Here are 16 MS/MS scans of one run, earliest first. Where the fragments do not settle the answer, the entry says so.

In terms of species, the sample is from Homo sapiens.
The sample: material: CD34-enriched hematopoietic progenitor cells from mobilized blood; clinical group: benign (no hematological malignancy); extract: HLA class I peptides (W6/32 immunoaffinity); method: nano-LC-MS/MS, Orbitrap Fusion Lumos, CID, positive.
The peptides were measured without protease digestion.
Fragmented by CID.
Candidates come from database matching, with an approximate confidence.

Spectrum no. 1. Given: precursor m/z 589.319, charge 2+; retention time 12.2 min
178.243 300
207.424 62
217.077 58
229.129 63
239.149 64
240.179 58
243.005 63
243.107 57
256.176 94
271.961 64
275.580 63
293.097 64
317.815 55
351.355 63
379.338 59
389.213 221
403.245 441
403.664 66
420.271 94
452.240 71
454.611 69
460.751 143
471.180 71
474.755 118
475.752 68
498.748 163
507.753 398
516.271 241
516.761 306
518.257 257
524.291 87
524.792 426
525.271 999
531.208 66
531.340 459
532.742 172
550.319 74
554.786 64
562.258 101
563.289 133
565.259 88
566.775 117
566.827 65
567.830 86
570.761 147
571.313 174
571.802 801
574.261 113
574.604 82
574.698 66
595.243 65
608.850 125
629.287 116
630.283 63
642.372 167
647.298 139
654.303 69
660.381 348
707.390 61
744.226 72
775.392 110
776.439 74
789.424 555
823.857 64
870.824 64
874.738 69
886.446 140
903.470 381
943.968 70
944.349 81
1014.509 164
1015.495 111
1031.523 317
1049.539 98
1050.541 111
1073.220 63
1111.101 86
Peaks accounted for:
b2-17: 239.15
b2: 256.18
y3: 389.21
b3: 403.25
b7(2+): 452.24
b8-17(2+): 507.75
b8(2+): 516.27
y4: 518.26
b4: 531.34
y5-18: 629.29
b5-18: 642.37
y5: 647.30
b5: 660.38
y6: 775.39
b6: 789.42
b7-17: 886.45
b7: 903.47
b8-17: 1014.51
b8: 1031.52
Sequence: RVFKEENQK, probability 0.99
Mods: none | Share of listed intensity explained: 39% | Residues the ladder does not order: R1-V2

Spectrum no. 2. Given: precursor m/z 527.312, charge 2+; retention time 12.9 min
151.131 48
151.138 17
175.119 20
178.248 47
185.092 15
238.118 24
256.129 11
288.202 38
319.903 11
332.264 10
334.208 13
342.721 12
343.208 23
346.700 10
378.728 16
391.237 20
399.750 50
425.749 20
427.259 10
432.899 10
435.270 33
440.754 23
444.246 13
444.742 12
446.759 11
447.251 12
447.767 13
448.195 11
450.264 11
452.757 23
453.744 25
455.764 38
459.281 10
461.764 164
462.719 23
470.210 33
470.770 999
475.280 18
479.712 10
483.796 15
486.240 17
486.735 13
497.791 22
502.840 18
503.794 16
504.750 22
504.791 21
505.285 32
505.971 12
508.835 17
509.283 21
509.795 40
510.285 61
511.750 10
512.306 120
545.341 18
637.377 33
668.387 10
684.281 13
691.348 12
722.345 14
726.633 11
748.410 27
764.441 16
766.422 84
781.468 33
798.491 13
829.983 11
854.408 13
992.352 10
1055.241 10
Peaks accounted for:
b2: 185.09
b3-18: 238.12
b3: 256.13
y2: 288.20
y6-17(2+): 391.24
y6(2+): 399.75
y7(2+): 435.27
b8-18(2+): 452.76
b8(2+): 461.76
y8-17(2+): 475.28
y8(2+): 483.80
b5: 509.28
y4: 545.34
b6: 637.38
b7-18: 748.41
b7: 766.42
y6-17: 781.47
y6: 798.49
Sequence: SPAPRKERL, probability 0.99
Mods: none | Share of listed intensity explained: 24% | Residues the ladder does not order: P4-R5

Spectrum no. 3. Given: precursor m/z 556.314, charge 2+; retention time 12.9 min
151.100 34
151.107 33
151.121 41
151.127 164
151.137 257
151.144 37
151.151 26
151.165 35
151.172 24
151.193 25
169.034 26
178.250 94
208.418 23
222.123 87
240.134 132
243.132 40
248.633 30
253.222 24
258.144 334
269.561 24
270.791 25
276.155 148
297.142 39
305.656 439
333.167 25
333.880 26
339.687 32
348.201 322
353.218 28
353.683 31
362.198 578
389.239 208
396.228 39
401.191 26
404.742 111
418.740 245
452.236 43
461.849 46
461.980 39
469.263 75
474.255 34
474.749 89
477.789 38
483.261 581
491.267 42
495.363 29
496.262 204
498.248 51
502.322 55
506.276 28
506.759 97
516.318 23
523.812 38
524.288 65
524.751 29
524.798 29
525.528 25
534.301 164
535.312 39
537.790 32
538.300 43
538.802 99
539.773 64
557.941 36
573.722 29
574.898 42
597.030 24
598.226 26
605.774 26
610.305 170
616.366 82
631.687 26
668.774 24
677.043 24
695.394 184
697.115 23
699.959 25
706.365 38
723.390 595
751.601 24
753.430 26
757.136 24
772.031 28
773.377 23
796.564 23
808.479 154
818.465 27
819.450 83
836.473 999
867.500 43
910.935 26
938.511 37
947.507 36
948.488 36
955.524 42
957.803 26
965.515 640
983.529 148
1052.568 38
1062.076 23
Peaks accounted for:
int. IE: 243.13
b4(2+): 248.63
y2-18: 258.14
y2: 276.16
b5-17(2+): 297.14
b5(2+): 305.66
b6-17(2+): 353.68
b6(2+): 362.20
y3: 389.24
b7(2+): 418.74
b8-18(2+): 474.26
b8-17(2+): 474.75
b8(2+): 483.26
b4: 496.26
y4: 502.32
b5: 610.31
y5: 616.37
a6: 695.39
b6-17: 706.37
b6: 723.39
y6: 753.43
a7: 808.48
b7-18: 818.47
b7-17: 819.45
b7: 836.47
b8-18: 947.51
b8-17: 948.49
y8: 955.52
b8: 965.52
Sequence: RTTHNIIEK, probability 0.99
Mods: none | Share of listed intensity explained: 63% | Residues the ladder does not order: none

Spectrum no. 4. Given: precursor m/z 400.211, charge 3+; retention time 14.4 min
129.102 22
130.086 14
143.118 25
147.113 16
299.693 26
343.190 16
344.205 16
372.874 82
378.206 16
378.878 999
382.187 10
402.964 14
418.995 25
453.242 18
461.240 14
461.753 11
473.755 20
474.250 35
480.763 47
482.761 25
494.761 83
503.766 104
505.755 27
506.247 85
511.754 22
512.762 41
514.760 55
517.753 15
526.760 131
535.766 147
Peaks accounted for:
y1-18: 129.10
y1-17: 130.09
a2: 143.12
y1: 147.11
b6(2+): 344.21
parent-64(3+): 378.88
b8(2+): 461.24
y8-64(2+): 482.76
y8-18(2+): 505.76
y8-17(2+): 506.25
y8(2+): 514.76
b9-18(2+): 517.75
b9(2+): 526.76
Sequence: AVFRGRM(+15.99)SMK, probability 0.50; else AVFRGRMSM(+15.99)K, probability 0.35
The doubt is over which residue is modified.

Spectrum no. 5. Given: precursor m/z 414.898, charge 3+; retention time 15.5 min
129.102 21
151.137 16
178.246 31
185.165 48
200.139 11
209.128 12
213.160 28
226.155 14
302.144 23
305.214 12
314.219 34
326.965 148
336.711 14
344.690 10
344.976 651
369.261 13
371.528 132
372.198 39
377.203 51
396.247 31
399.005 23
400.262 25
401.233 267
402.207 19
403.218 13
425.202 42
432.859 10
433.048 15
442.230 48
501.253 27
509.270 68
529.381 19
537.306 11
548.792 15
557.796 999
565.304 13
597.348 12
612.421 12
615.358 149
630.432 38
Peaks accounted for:
y3(2+): 209.13
b2: 226.16
y5(2+): 336.71
y9(3+): 372.20
y6(2+): 401.23
b4-17: 425.20
b4: 442.23
y8(2+): 509.27
y9-18(2+): 548.79
y9(2+): 557.80
Sequence: KPSEERVREI, probability 0.99
Mods: none | Share of listed intensity explained: 48% | Residues the ladder does not order: S3-E4, R6-V7, R8-I10

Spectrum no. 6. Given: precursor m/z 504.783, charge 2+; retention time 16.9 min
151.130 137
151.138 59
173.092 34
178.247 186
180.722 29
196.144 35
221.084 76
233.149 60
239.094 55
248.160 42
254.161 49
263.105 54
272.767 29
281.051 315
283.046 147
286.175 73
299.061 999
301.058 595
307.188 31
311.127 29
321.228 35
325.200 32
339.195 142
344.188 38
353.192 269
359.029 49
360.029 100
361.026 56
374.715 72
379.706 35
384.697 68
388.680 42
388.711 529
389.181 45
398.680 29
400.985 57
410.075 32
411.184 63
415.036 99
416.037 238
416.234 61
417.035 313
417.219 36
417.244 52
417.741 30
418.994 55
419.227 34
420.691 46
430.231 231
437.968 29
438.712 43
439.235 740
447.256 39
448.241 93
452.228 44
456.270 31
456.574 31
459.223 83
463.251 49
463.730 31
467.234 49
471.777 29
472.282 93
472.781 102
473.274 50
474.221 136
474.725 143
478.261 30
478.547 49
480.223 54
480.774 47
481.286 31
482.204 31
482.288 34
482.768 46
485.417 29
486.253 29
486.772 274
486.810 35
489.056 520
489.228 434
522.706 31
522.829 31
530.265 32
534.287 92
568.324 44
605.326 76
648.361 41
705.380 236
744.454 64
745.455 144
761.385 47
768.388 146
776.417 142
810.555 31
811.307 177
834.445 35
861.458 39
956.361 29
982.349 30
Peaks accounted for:
y2: 233.15
b2: 254.16
y3-18: 286.18
b6-18(2+): 344.19
b6(2+): 353.19
b7-18(2+): 379.71
b7(2+): 388.71
b8-18(2+): 430.23
b8(2+): 439.24
b4: 481.29
b5: 568.32
b6: 705.38
b7: 776.42
y8-18: 834.45
Sequence: RPLNSHATL, probability 0.99
Mods: none | Share of listed intensity explained: 23% | Residues the ladder does not order: R1-P2, L3-N4

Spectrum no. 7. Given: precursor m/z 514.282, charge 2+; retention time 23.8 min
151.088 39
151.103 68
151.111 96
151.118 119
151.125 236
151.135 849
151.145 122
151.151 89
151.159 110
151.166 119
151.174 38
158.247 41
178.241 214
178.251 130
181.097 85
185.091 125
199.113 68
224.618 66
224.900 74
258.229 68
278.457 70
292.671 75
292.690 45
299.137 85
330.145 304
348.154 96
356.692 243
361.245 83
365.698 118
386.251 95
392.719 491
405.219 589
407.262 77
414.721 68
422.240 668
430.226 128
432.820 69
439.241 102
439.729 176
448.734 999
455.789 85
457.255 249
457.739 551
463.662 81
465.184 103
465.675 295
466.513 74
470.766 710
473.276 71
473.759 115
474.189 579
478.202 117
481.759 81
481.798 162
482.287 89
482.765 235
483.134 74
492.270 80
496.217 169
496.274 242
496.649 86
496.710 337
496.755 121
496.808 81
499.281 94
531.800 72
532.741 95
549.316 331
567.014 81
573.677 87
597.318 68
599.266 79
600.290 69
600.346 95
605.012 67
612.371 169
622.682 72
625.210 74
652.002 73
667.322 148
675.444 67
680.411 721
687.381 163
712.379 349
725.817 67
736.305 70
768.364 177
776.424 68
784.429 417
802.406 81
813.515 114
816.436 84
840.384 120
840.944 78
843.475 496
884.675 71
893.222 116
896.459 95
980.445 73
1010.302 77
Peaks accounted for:
b2: 185.09
b3-18: 330.15
b3: 348.15
y3: 361.25
int. RTK: 386.25
y6(2+): 422.24
b7-18(2+): 439.73
b7(2+): 448.73
y7(2+): 470.77
int. YRTK: 549.32
b5: 667.32
y5: 680.41
b6: 768.36
y6: 843.48
b7: 896.46
Sequence: SPYYRTKL, probability 0.99
Mods: none | Share of listed intensity explained: 30% | Residues the ladder does not order: Y4-R5

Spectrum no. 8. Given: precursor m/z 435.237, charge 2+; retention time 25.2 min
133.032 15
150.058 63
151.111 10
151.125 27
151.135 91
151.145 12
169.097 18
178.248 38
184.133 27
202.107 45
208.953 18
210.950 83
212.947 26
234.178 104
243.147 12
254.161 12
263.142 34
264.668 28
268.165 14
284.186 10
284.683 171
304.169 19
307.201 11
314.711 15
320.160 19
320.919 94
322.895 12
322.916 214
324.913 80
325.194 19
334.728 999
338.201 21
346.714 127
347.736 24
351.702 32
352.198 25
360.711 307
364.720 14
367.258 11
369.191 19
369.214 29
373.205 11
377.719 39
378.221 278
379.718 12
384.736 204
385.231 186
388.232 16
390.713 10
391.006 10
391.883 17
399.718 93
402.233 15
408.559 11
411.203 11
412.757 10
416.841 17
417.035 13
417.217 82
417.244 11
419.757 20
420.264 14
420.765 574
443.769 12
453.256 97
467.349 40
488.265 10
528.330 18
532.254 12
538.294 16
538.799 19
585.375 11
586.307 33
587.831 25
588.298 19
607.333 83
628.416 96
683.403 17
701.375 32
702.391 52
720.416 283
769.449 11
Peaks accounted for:
y1: 150.06
b2: 169.10
y2: 263.14
int. PGL: 268.17
b6(2+): 304.17
y3: 320.16
b3: 325.19
b7-18(2+): 351.70
b7-17(2+): 352.20
b7(2+): 360.71
y7(2+): 399.72
y4: 417.22
b4: 453.26
b6: 607.33
y6: 701.38
b7: 720.42
Sequence: APRQPGLM, probability 0.99
Mods: none | Share of listed intensity explained: 22% | Residues the ladder does not order: none

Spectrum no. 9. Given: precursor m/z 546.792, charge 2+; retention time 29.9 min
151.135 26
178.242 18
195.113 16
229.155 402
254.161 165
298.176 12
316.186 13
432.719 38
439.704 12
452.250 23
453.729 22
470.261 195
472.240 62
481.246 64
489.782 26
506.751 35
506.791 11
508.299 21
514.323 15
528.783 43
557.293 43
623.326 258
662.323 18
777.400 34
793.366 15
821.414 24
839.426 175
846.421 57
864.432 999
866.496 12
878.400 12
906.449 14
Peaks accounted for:
y2: 229.16
b2: 254.16
y3-18: 298.18
y3: 316.19
b9(2+): 432.72
y5-18: 452.25
y5: 470.26
b10-18(2+): 472.24
b10(2+): 481.25
y6: 557.29
b6: 623.33
b8: 777.40
y9-18: 821.41
y9: 839.43
b9-18: 846.42
b9: 864.43
Sequence: RPGPQSPGSPL, probability 0.99
Mods: none | Share of listed intensity explained: 89% | Residues the ladder does not order: R1-P2, G3-Q5, P7-G8

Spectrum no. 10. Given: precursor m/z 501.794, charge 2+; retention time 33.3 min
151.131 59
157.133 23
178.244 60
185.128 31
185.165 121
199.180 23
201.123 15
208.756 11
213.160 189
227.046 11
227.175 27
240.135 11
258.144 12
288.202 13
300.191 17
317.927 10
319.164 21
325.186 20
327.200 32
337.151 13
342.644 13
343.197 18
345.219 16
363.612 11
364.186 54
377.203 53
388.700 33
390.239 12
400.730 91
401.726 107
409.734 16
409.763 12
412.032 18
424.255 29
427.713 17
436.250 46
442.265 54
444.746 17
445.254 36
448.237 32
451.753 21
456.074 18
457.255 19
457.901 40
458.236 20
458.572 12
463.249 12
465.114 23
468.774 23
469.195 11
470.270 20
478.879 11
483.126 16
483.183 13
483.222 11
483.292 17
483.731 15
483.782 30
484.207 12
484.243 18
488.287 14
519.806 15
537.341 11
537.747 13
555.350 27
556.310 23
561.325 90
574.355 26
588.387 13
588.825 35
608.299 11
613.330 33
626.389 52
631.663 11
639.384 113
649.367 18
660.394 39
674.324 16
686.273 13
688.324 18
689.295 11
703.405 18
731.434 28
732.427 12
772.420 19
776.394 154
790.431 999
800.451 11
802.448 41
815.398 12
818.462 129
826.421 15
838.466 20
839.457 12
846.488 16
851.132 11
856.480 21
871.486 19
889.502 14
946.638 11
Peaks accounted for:
a2: 157.13
b2: 185.13
y2-18: 258.14
b4-18: 325.19
b4: 343.20
y3: 377.20
y8-18(2+): 400.73
y8(2+): 409.73
b5-18: 424.26
b5: 442.27
y4: 448.24
b6-18: 537.34
b6: 555.35
y5: 561.33
b7: 626.39
y6: 660.39
y7: 731.43
y8-18: 800.45
y8: 818.46
b9-18: 838.47
b9: 856.48
Sequence: ALSAVIATEK, probability 0.98
Mods: none | Share of listed intensity explained: 21% | Residues the ladder does not order: A1-L2, T8-E9

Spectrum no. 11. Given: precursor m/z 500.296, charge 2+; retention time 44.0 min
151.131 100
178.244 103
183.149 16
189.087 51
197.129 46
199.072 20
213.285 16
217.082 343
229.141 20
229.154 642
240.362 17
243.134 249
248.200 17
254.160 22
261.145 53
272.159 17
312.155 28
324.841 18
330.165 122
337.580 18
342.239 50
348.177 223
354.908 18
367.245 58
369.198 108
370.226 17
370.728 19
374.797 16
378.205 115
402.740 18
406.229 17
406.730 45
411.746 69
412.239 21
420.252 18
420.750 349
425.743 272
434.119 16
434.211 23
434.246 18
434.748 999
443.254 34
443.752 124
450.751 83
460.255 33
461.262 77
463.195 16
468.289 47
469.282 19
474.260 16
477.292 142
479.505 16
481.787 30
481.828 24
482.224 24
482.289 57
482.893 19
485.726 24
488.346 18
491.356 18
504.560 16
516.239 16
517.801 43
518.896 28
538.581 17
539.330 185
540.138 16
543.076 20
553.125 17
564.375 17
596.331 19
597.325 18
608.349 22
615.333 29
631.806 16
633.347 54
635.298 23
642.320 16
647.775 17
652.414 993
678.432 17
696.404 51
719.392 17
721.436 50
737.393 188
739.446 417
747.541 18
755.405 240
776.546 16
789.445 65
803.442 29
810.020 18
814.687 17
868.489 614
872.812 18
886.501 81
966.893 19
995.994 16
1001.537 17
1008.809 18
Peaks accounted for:
a2: 183.15
int. SE-28: 189.09
int. SE-18: 199.07
int. SE: 217.08
y2-18: 243.13
int. PR: 254.16
y2: 261.15
int. AIS: 272.16
y3-18: 330.17
y3: 348.18
b3: 367.25
b7(2+): 370.23
b8-18(2+): 425.74
b8(2+): 434.75
y4-18: 443.25
y8(2+): 443.75
y4: 461.26
b4: 468.29
b5: 539.33
y6-18: 615.33
y6: 633.35
b6: 652.41
b7-18: 721.44
b7: 739.45
y7: 789.45
b8: 868.49
y8: 886.50
Sequence: LPRTAISEL, probability 0.99
Mods: none | Share of listed intensity explained: 60% | Residues the ladder does not order: none

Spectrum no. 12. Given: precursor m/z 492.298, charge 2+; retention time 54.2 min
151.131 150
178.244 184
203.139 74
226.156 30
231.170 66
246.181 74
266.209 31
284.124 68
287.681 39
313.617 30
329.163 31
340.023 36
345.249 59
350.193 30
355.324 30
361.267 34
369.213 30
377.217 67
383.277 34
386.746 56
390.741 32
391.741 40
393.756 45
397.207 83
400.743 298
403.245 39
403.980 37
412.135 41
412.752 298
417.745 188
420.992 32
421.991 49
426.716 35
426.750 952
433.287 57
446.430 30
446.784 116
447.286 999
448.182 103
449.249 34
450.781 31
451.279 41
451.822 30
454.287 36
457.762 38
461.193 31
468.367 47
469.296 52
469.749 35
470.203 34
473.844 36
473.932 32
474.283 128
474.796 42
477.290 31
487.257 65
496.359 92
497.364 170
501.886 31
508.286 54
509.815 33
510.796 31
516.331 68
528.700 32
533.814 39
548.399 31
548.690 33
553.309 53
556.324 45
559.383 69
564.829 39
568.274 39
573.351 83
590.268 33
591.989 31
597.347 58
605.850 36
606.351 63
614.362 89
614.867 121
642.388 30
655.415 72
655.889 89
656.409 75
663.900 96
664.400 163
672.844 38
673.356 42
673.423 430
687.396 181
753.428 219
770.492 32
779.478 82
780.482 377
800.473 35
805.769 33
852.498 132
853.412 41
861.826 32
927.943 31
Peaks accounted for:
y2: 231.17
b7(2+): 377.22
b8-18(2+): 417.75
b8(2+): 426.75
b5: 553.31
y6: 673.42
b7: 753.43
b8: 852.50
Sequence: GPRLESLVL, probability 0.70

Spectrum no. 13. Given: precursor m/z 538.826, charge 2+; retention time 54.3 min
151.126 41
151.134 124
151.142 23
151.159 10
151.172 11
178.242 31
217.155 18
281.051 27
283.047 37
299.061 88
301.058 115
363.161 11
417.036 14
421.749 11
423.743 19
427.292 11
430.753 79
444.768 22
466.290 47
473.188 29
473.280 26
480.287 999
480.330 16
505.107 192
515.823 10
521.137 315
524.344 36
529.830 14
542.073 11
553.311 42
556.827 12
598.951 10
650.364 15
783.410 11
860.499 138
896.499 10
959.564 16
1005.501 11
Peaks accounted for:
y2: 217.16
b8-18(2+): 421.75
y4: 427.29
b8(2+): 430.75
b9(2+): 480.29
y5: 524.34
b5: 553.31
b6: 650.36
b8: 860.50
b9: 959.56
Sequence: APRDLPPLVV, probability 0.90
Mods: none | Share of listed intensity explained: 51% | Residues the ladder does not order: A1-L5, P7-L8

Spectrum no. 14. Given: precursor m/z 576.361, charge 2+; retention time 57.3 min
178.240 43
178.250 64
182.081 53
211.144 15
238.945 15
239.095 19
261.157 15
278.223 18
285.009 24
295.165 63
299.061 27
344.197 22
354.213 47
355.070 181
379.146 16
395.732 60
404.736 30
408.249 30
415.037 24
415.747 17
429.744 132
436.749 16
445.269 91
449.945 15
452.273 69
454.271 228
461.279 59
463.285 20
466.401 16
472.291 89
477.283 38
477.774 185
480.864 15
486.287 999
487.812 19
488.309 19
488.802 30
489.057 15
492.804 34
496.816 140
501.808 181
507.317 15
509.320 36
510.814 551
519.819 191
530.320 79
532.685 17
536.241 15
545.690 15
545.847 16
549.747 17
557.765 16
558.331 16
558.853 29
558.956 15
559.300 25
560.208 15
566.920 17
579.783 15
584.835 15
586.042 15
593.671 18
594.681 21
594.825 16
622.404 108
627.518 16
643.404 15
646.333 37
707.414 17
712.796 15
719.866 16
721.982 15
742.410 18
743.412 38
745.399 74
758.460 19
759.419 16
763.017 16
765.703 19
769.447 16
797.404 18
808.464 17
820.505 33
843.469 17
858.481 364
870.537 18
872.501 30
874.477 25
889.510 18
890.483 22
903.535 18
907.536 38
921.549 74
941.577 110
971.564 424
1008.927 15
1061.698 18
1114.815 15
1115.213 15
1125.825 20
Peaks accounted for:
b2: 211.14
b9-18(2+): 452.27
b9(2+): 461.28
b10-18(2+): 501.81
b5: 509.32
b10(2+): 510.81
y10(2+): 519.82
y5: 530.32
b6: 622.40
y6: 643.40
b8: 820.51
y8: 870.54
b9-18: 903.54
b9: 921.55
y9: 941.58
Sequence: LPAARLPTTVL, probability 0.99
Mods: none | Share of listed intensity explained: 25% | Residues the ladder does not order: A4-R5, P7-T8

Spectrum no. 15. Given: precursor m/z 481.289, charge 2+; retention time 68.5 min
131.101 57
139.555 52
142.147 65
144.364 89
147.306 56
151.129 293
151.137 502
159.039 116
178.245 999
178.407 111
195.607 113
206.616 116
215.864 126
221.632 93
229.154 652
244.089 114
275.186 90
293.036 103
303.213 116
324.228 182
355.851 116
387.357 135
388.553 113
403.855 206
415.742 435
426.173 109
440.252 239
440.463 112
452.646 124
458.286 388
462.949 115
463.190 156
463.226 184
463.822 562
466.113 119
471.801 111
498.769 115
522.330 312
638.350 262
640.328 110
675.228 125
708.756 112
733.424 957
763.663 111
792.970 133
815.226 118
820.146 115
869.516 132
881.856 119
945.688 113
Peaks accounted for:
y2: 229.15
b3: 324.23
y4: 440.25
b5: 522.33
y6: 638.35
b7: 733.42
Sequence: LPIPTPNPL, probability 0.90
Mods: none | Share of listed intensity explained: 26% | Residues the ladder does not order: L1-I3, P4-T5, P6-N7, P8-L9

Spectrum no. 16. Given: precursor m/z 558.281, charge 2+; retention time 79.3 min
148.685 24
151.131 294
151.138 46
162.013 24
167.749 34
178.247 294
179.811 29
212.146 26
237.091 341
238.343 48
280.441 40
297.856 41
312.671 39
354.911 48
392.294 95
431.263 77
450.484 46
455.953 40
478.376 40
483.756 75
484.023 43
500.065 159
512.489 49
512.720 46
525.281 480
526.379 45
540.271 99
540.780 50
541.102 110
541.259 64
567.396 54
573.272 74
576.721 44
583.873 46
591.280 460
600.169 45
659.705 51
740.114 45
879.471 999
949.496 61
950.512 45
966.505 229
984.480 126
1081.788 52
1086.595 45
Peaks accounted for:
y2: 237.09
b4: 525.28
y6-18: 573.27
y6: 591.28
b8: 879.47
b9: 966.51
Sequence: WPQLPSGLSM, probability 0.90
Mods: none | Share of listed intensity explained: 49% | Residues the ladder does not order: W1-L4, P5-L8